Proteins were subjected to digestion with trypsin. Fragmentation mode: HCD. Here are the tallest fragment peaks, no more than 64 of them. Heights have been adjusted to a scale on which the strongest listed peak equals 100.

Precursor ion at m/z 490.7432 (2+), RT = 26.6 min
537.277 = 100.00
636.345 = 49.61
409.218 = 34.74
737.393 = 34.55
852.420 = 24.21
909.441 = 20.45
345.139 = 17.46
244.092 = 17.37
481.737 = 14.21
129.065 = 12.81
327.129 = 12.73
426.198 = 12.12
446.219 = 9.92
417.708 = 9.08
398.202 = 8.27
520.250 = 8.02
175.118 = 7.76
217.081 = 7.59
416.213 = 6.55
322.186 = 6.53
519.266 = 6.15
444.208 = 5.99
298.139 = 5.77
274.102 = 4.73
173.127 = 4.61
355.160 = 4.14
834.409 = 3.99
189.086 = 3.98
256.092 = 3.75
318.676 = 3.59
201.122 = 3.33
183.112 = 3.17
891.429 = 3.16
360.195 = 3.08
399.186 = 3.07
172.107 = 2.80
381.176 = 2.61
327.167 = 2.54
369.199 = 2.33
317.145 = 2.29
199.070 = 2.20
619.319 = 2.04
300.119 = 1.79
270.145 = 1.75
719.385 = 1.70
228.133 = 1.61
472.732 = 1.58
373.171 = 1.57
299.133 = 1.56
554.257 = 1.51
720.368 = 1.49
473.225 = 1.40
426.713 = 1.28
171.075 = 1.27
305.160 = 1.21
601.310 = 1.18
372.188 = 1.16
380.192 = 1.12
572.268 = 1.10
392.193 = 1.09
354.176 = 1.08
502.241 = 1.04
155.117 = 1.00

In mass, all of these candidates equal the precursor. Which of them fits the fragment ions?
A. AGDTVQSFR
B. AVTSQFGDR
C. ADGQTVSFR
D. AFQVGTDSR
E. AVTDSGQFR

Candidate A.

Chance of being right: 0.99
Annotated peaks: {"b2": 129.065, "int(TV-CO)": 173.127, "y1": 175.118, "int(TV-H2O)": 183.112, "int(DT-CO)": 189.086, "int(DT-H2O)": 199.070, "int(TV)": 201.122, "int(DT)": 217.081, "int(VQ)": 228.133, "b3": 244.092, "int(GDT-H2O)": 256.092, "int(GDT)": 274.102, "y2-NH3": 305.160, "a4": 317.145, "y5++": 318.676, "y2": 322.186, "b4-H2O": 327.129, "b4": 345.139, "y6-H2O++": 360.195, "y6++": 369.199, "int(GDTV)": 373.171, "y3-NH3": 392.193, "y3": 409.218, "a5": 416.213, "y7-H2O++": 417.708, "b5-H2O": 426.198, "y7++": 426.713, "b5": 444.208, "y8-H2O++": 446.219, "precursor-H2O++": 481.737, "y4-H2O": 519.266, "y4-NH3": 520.250, "y4": 537.277, "b6-H2O": 554.257, "b6": 572.268, "y5-NH3": 619.319, "y5": 636.345, "y6-H2O": 719.385, "y6-NH3": 720.368, "y6": 737.393, "y7-H2O": 834.409, "y7": 852.420, "y8-H2O": 891.429, "y8": 909.441}